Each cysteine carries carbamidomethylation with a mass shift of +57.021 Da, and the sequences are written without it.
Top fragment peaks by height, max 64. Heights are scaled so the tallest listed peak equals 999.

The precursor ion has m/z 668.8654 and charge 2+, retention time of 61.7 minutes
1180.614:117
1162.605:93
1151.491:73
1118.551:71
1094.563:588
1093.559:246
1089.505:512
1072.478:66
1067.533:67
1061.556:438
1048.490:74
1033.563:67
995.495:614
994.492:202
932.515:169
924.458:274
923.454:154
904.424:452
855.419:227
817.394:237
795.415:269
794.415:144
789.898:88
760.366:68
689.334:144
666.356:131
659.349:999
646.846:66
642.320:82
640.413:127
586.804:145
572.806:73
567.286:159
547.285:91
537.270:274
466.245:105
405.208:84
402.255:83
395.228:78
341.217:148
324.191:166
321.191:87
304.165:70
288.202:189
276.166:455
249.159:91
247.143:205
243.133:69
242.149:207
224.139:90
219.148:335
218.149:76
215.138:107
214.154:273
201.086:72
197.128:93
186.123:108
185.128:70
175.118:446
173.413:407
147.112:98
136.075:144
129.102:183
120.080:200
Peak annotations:
m/z 175.118: y1 +R
m/z 276.166: y2 +T
m/z 405.208: y3 +E
m/z 1067.533: y9
m/z 1180.614: y10 +I
m/z 640.413: b6
m/z 932.515: b8 +YE
m/z 1061.556: b9 +E
m/z 1162.605: b10 +T
m/z 572.806: b10-18^2+
m/z 1033.563: a9
m/z 136.075: immonium Y
Match: RISGLIYEETR
Conf.: near certain
Competing matches: none found
Molecular formula: C58H97N17O19
Monoisotopic mass: 1335.7147 Da
Precursor mass error: +1.2 ppm
Backbone bonds with an ion: 6 of 10
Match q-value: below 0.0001
Taxon: Homo sapiens
Residues whose order the peaks leave open: S3-I6, Y7-E8
Probable second peptide in the scan: QLVAEQVTYQR [z=2] - b2 242.149, b3 341.217, y4 567.286, y5 666.356, y6 794.415, y7 923.454, y8 994.492, y9 1093.559

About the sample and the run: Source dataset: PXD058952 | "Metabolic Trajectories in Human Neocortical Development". Species sampled: Homo sapiens. The peptides come from proteins digested with trypsin. Fragment spectra were generated by HCD and measured on Orbitrap Fusion.